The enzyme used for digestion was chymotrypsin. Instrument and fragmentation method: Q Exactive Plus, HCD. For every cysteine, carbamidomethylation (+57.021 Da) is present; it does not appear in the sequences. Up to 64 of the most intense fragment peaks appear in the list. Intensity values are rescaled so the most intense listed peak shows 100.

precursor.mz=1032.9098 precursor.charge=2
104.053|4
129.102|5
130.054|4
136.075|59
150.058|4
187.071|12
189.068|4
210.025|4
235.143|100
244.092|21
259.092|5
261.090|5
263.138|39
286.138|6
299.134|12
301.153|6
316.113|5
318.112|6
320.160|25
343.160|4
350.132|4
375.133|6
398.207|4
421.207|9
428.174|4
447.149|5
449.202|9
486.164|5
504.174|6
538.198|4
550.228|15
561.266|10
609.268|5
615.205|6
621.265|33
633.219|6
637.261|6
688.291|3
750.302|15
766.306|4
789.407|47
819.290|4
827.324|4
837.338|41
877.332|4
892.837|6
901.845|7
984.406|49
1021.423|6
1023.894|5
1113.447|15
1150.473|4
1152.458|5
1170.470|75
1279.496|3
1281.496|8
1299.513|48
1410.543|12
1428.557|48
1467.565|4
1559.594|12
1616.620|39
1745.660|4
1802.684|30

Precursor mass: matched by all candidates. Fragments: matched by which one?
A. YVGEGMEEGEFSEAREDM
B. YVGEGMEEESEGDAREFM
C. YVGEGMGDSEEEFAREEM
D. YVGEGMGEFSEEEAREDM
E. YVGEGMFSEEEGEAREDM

A (YVGEGMEEGEFSEAREDM). Number of matched b and y ions: 20 for A, 14 for B, 11 for C, 14 for D and 15 for E.

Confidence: confident, 99%
Ion assignments:
* 150.058 = y1
* 550.228 = y4
* 621.265 = y5
* 750.302 = y6
* 837.338 = y7
* 984.406 = y8
* 1113.447 = y9
* 1170.470 = y10
* 1299.513 = y11
* 1428.557 = y12
* 1559.594 = y13
* 1616.620 = y14
* 1745.660 = y15
* 1802.684 = y16
* 901.845 = y16(2+)
* 263.138 = b2
* 320.160 = b3
* 449.202 = b4
* 637.261 = b6
* 766.306 = b7
* 1152.458 = y10-H2O
* 1281.496 = y11-H2O
* 1410.543 = y12-H2O
* 892.837 = y16-H2O(2+)
* 877.332 = b8-H2O
* 235.143 = a2
* 421.207 = a4
* 609.268 = a6
* 187.071 = int(GE)
* 189.068 = int(GM)
* 244.092 = int(GEG)
* 259.092 = int(EE)
* 261.090 = int(ME)
* 286.138 = int(VGE)
* 316.113 = int(EEG)
* 318.112 = int(EGM)
* 343.160 = int(VGEG)
* 375.133 = int(GEGM)
* 104.053 = M immonium
* 136.075 = Y immonium